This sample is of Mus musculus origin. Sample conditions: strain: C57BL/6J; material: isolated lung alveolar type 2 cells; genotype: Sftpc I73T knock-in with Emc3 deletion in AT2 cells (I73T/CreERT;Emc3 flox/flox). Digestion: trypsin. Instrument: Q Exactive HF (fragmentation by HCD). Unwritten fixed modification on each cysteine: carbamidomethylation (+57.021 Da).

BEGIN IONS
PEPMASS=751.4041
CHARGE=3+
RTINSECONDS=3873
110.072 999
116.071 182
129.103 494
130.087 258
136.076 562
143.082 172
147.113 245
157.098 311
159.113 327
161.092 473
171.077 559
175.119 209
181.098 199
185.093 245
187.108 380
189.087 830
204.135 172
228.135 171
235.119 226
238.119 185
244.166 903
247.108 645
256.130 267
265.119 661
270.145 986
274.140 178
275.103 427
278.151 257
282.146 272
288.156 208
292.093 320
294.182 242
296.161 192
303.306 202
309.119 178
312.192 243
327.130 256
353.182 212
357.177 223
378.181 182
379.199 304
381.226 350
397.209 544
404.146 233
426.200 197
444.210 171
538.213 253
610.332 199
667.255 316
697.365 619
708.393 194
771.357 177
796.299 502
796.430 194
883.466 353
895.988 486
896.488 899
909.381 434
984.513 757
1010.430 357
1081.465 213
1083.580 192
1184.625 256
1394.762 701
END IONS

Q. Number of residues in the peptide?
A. The peptide has 22 residues.

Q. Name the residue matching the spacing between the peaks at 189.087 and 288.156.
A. Difference 99.069, in line with valine (V) (residue mass 99.068).

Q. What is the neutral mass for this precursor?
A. Multiplying (m/z − 1.00728) by 3 gives a neutral mass of 2251.190 Da.

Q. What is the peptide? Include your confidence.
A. TSVSSPPTTPLTVTSVSTQHPK, probability 90%

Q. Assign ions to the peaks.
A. imm(H) 110.07; b3-H2O 270.15; y2 244.17; y17(2+) iso1 896.49; b2 189.09; y9 984.51; y13 1394.76; y6 697.37; b2-H2O 171.08; int PPTT 397.21; y1-H2O 129.10; y17(2+) 895.99; a2 161.09; int SV 187.11; y8 883.47; y3 381.23; int SV-CO 159.11; int SP-CO 157.10; int SPP 282.15; int SVS-H2O 256.13; y1-NH3 130.09; int PPT-H2O 278.15; y11 1184.63; y1 147.11; int SP 185.09; int TPL 312.19; int TPL-H2O 294.18; int HP 235.12; b4-H2O 357.18; b3 288.16; y5 610.33; y7 796.43; int PPT 296.16; y10 1083.58; int SVS 274.14; b5-H2O 444.21

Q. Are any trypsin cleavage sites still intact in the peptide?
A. None were missed.

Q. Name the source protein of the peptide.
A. Mucin-2 (Muc5b, E9Q5I3), residues 1728 to 1749.

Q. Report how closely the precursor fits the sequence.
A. The m/z calculates to 751.3971, so the error is +9.3 ppm.